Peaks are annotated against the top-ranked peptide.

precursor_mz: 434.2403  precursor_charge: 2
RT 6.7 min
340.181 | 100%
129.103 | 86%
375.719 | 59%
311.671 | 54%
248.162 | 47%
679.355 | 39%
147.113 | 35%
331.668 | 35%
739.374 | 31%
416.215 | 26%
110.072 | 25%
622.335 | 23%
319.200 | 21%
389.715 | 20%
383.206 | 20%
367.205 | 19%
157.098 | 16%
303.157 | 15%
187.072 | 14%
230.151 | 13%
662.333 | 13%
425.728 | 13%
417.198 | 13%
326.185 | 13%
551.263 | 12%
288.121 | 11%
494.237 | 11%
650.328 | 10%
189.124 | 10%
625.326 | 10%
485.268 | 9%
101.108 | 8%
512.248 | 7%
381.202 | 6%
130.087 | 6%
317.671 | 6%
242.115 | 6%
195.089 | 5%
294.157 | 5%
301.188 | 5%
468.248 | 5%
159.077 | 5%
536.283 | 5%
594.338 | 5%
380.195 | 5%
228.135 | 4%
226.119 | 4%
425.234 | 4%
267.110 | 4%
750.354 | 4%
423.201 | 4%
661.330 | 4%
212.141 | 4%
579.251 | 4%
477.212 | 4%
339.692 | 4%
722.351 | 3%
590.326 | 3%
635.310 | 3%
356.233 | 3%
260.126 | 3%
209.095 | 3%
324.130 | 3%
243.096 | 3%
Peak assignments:
189.124 → y2
383.206 → y4
512.248 → y5
625.326 → y6
739.374 → y7
356.233 → b3
485.268 → b4
622.335 → b5
311.671 → b5 2+
679.355 → b6
340.181 → b6 2+
389.715 → b7 2+
228.135 → y3-H2O
494.237 → y5-H2O
722.351 → y7-NH3
226.119 → b2-NH3
468.248 → b4-NH3
303.157 → b5-NH3 2+
662.333 → b6-NH3
331.668 → b6-NH3 2+
381.202 → b7-NH3 2+
101.108 → a1
594.338 → a5
425.234 → precursor-H2O 2+
425.728 → precursor-NH3 2+
129.103 → internal-GV-CO
157.098 → internal-GV
195.089 → internal-HG
267.110 → internal-EH
294.157 → internal-HGV
324.130 → internal-EHG
380.195 → internal-IEH
423.201 → internal-EHGV
110.072 → immonium H
Sequence: KNIEHGVA, almost certain, 99%
Calculated mass: 866.4610 Da
Mass error: +5.8 ppm
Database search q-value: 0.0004
Protein: Small ribosomal subunit protein uS11 (rpsK, A0A1M6GA75)
Order not shown by the fragments: none

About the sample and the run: The sample analysed here came from Desulfofundulus sp. TPOSR. Conditions of this sample: strain: TPOSR (DSM 110707); genome: GCF_011393055.1; material: cells; time: mid-exponential phase. The digest was prepared with trypsin. Recorded with HCD fragmentation (instrument: Orbitrap Exploris 480).